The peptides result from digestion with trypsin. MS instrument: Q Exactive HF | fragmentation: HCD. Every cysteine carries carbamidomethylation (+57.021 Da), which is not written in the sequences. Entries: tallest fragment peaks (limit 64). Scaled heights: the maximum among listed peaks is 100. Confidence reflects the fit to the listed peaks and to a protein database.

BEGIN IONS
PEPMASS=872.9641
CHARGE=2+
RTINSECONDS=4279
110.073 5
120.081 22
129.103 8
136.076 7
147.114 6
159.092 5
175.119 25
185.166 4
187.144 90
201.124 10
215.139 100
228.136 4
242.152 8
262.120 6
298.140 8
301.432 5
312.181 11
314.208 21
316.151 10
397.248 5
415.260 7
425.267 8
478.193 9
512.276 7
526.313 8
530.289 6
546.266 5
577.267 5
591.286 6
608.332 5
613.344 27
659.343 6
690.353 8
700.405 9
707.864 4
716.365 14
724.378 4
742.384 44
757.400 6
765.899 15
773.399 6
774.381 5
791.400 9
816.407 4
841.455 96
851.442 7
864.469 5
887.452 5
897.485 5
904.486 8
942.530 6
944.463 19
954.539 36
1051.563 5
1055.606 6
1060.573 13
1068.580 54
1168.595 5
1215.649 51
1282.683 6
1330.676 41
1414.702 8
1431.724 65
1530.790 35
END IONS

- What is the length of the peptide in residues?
  15 residues long.

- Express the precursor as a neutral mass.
  Mass (neutral) 1743.914 Da, computed as (m/z − 1.00728) × 2.

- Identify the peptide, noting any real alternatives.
  TIVTDFNIVESTLHR (confidence 99%)

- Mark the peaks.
  110.073: imm H
120.081: imm F
175.119: y1
187.144: a2
201.124: internal VT
215.139: b2
228.136: internal NI
262.120: internal FN
298.140: internal VTD-H2O
312.181: y2
314.208: b3
316.151: internal VTD
397.248: b4-H2O
415.260: b4
425.267: y3
478.193: internal TDFN
512.276: b5-H2O
526.313: y4
530.289: b5
608.332: y10²⁺
613.344: y5
659.343: b6-H2O
716.365: y12²⁺
724.378: y6-H2O
742.384: y6
765.899: y13²⁺
791.400: b7
841.455: y7
887.452: b8-NH3
904.486: b8
954.539: y8
1051.563: y9-NH3
1068.580: y9
1215.649: y10
1330.676: y11
1414.702: y12-NH3
1431.724: y12
1530.790: y13